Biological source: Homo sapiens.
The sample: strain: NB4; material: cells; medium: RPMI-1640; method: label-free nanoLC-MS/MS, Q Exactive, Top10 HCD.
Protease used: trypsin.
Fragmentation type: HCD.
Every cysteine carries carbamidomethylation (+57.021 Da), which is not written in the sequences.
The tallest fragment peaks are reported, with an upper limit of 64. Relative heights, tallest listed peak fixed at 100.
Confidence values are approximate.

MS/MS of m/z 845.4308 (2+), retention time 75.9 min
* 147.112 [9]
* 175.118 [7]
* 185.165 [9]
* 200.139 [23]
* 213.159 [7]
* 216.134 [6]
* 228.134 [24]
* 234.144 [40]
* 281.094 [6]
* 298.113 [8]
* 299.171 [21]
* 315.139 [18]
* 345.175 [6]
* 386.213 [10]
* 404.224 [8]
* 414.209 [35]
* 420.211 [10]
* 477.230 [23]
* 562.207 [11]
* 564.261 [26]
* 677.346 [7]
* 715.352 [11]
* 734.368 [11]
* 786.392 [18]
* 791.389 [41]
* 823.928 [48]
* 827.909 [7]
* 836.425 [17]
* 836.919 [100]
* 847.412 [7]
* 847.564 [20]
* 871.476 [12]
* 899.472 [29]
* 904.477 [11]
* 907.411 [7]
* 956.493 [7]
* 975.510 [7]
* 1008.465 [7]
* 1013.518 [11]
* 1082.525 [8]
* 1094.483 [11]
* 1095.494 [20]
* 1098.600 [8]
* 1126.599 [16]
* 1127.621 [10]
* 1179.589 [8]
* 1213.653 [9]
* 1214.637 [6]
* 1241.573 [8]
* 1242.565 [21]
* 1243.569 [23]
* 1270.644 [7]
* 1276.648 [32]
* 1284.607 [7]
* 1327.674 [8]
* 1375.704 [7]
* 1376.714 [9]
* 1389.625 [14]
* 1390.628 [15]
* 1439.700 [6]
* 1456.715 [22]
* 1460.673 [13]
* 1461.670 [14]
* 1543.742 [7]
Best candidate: [Carbamyl]-RDVPGFAIGGLSGGESK
Assignment confidence: firm
Runners-up: none in contention
Modified residues: carbamylation on the N-terminus | Calculated monoisotopic mass: 1688.8482 Da | Share of listed intensity explained: 64% | Bonds covered: 14 of 16 | Species: Homo sapiens | Precursor neutral mass: 1688.847 Da | Stretches of unproven order: R1-D2, G5-F6
Annotation: [(147.112, "y1+"), (234.144, "y2+"), (420.211, "y4+"), (477.230, "y5+"), (564.261, "y6+"), (677.346, "y7+"), (734.368, "y8+"), (791.389, "y9+"), (904.477, "y10+"), (975.510, "y11+"), (1179.589, "y13+"), (1276.648, "y14+"), (315.139, "b2+"), (414.209, "b3+"), (715.352, "b6+"), (786.392, "b7+"), (899.472, "b8+"), (956.493, "b9+"), (1013.518, "b10+"), (1126.599, "b11+"), (1270.644, "b13+"), (1327.674, "b14+"), (1456.715, "b15+"), (1543.742, "b16+"), (216.134, "y2-H2O+"), (345.175, "y3-H2O+"), (298.113, "b2-NH3+"), (1439.700, "b15-NH3+"), (386.213, "a3+"), (871.476, "a8+"), (1098.600, "a11+"), (836.425, "p-H2O++"), (836.919, "p-NH3++"), (228.134, "int IGG"), (299.171, "int AIGG")]